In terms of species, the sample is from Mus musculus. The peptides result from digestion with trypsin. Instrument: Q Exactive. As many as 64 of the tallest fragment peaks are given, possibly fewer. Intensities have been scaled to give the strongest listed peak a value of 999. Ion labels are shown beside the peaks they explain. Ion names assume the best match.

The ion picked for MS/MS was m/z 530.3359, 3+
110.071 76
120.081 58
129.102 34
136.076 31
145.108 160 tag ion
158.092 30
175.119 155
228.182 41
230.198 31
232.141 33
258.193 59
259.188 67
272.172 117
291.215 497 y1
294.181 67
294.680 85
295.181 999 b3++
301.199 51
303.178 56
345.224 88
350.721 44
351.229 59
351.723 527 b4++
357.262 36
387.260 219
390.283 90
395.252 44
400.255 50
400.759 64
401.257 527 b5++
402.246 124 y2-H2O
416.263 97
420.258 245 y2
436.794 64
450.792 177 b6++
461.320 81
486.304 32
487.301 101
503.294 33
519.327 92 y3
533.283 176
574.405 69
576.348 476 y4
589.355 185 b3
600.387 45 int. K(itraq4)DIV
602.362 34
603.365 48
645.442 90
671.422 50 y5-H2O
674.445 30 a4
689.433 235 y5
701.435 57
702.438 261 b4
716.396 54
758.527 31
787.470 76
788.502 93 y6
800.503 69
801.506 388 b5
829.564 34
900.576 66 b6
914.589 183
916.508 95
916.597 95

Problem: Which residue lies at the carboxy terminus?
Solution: K (lysine).

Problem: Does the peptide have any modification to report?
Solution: Yes, the following: an iTRAQ 4-plex tag on the N-terminus, an iTRAQ 4-plex tag on K2 and an iTRAQ 4-plex tag on K11.

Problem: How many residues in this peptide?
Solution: 11 residues long.

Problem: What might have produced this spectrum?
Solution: (itraq4)-GK(itraq4)DIVVLGVEK(itraq4)
Confidence: secure

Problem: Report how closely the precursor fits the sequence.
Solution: Using the theoretical m/z of 530.3381, one obtains an error of -4.2 ppm.

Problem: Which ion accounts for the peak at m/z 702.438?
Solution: m/z 702.438 corresponds to b4, i.e. the first 4 residues (GKDI), charge 1+.